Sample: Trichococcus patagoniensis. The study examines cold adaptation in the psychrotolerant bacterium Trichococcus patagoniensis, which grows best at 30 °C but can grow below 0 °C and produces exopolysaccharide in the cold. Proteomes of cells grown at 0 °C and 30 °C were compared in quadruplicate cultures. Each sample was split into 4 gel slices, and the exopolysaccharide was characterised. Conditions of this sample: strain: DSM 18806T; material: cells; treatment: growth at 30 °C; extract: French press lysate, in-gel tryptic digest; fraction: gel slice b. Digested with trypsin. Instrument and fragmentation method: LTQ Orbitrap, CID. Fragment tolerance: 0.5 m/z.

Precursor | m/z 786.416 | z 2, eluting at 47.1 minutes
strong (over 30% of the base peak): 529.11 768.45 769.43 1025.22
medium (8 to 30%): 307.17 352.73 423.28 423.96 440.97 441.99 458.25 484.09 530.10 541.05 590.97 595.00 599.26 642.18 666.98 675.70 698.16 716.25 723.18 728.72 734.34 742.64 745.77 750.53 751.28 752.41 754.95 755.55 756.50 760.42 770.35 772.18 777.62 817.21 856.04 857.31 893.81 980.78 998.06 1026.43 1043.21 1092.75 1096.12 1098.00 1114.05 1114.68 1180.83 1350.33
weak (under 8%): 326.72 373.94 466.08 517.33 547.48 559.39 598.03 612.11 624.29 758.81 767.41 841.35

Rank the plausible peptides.
EFDPNITIIAPWR (0.99)

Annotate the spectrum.
b3-H2O 373.94, y3 458.25, y4 529.11, y4+i 530.10, y10(2+) 590.97, y5-H2O 624.29, y5 642.18, b6-H2O 698.16, b6 716.25, y6 755.55, precursor-H2O(2+) 777.62, b7 817.21

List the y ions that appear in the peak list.
y3, y4, y5, y6 and y10.